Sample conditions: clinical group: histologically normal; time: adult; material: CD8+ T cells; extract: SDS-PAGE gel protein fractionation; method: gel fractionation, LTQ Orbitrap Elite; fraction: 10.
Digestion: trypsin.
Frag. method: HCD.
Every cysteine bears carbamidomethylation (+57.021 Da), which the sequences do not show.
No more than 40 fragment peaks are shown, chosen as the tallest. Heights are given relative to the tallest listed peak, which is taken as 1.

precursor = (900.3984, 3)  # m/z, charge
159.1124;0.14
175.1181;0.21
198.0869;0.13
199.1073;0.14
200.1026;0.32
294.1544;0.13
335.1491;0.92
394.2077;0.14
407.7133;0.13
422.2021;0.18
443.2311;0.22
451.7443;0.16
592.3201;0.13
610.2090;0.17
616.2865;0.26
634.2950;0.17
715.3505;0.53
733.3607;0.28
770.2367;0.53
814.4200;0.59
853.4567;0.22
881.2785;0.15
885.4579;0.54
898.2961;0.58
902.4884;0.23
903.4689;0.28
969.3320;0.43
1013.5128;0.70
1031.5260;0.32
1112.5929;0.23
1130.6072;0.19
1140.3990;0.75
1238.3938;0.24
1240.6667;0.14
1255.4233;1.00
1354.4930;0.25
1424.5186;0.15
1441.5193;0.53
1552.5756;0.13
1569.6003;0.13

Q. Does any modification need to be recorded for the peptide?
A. No modification to report.

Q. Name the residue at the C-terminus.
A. Arginine, written R.

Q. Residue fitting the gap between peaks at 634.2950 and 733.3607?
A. The residue mass of valine (V) is 99.0684, which matches the gap of 99.0657.

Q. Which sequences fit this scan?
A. EPGGVGHVVAQVQSVDGNAQCCDCR (confident)

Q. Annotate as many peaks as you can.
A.
- y10, 1255.4233
- y2, 335.1491
- y9, 1140.3990
- b11-H2O, 1013.5128
- b9-H2O, 814.4200
- y6, 898.2961
- b10-H2O, 885.4579
- y12, 1441.5193
- b8-H2O, 715.3505
- y5, 770.2367
- y7, 969.3320
- internal AQ, 200.1026
- b11, 1031.5260
- b10, 903.4689
- b8, 733.3607
- b7-H2O, 616.2865
- y11, 1354.4930
- y10-NH3, 1238.3938
- b12-H2O, 1112.5929
- b10-H2O^2+, 443.2311
- y1, 175.1181
- b5-H2O, 422.2021
- y4, 610.2090
- b7, 634.2950
- a2, 199.1073
- internal VGH, 294.1544
- b9-H2O^2+, 407.7133

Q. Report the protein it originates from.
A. Arf-GAP with coiled-coil, ANK repeat and PH domain-containing protein 1 (ACAP1, Q15027), residues 400 to 424.

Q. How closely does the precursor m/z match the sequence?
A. Since the calculated m/z is 900.3955, the error works out to +3.2 ppm.

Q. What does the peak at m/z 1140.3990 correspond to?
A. What appears at m/z 1140.3990 is y9, namely the last 9 residues (GNAQCCDCR), charge 1+.